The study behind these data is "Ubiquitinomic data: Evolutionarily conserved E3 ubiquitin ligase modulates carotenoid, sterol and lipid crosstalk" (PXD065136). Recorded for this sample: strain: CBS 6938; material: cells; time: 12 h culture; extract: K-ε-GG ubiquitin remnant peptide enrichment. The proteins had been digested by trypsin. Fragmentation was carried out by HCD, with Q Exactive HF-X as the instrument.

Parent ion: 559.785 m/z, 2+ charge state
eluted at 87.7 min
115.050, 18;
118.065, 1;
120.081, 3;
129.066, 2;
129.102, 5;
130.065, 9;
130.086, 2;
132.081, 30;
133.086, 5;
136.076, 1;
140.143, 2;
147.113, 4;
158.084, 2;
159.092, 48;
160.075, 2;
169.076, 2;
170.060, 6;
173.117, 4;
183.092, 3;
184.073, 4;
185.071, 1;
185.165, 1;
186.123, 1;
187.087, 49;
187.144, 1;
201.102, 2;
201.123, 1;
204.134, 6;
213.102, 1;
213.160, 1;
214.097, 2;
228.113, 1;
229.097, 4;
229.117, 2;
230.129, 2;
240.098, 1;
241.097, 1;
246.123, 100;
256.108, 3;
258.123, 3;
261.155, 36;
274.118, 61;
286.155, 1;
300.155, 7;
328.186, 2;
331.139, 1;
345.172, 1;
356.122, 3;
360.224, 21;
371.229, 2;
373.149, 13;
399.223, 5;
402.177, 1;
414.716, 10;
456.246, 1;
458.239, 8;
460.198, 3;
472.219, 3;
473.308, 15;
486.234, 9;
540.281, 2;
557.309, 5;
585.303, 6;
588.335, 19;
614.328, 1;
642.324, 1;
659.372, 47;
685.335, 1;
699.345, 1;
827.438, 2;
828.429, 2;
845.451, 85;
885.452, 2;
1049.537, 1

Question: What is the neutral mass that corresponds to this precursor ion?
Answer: The neutral mass is 1117.555 Da, from (m/z − 1.00728) × 2.

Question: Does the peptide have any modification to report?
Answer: No, none.

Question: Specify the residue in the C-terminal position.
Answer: Lysine (K)

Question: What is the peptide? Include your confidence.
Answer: SWWADLVGGK (0.99)

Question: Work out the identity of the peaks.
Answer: 246.123 a2 | 845.451 y8 | 274.118 b2 | 159.092 immonium W | 659.372 y7 | 261.155 y3 | 360.224 y4 | 588.335 y6 | 115.050 internal GG | 473.308 y5 | 373.149 internal WAD | 414.716 y8-NH3^2+ | 486.234 internal WADL | 300.155 internal ADL | 204.134 y2 | 129.102 y1-H2O | 399.223 internal ADLV | 147.113 y1 | 460.198 b3 | 256.108 b2-H2O | 258.123 internal WA | 827.438 y8-H2O | 328.186 internal DLV | 229.117 internal DL | 130.086 y1-NH3 | 828.429 y8-NH3 | 230.129 internal WA-CO | 286.155 y6-NH3^2+ | 185.165 internal LV-CO | 213.160 internal LV | 201.123 internal DL-CO | 186.123 y2-H2O

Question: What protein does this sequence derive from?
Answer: Phytoene desaturase (crtI, Q7Z858), residues 316 to 325; the same sequence is also encoded elsewhere (other genes: 2).

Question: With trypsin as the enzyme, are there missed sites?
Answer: No missed cleavages.

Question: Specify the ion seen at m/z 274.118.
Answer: m/z 274.118 is b2: the first 2 residues (SW), charge 1+.